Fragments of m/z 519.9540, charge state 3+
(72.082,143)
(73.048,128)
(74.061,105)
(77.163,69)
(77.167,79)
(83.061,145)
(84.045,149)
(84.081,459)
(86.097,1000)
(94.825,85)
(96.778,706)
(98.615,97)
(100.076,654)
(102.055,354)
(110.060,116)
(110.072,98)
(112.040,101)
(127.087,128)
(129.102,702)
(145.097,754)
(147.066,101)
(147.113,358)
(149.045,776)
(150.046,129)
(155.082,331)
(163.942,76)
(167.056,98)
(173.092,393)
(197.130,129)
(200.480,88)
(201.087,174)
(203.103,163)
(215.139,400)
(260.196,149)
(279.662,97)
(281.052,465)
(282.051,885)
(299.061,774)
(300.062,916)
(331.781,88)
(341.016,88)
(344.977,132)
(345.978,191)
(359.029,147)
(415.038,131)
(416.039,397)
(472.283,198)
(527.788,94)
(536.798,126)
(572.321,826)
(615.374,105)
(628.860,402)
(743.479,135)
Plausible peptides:
- ATEIAEAEKINQLK	50%
- ATEIAEAEKLNQLK	50%
Fragment ions for the leading candidate: y1 2+ (74.061), immonium E-H2O (84.045), immonium K-NH3 (84.081), immonium L/I (86.097), immonium E (102.055), y1-H2O (129.102), a2 (145.097), y1 (147.113), b2-H2O (155.082), b2 (173.092), y2 (260.196), y8 2+ (472.283), y9-H2O 2+ (527.788), y9 2+ (536.798), y10 2+ (572.321), y5 (615.374), y11 2+ (628.860), y6 (743.479)

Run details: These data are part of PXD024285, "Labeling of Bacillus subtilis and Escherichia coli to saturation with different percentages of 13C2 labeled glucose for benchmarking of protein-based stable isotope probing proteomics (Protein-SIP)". The study's record names Escherichia coli and Bacillus subtilis subsp. subtilis 6051-HGW. Experimental condition: strain: ATCC 6051; material: cells; medium: Bacillus minimal medium with glucose; treatment: glucose-2-13C labeling; dose: 0% 13C2 glucose (natural abundance). The protease used was trypsin. Setup: Q Exactive Plus, HCD.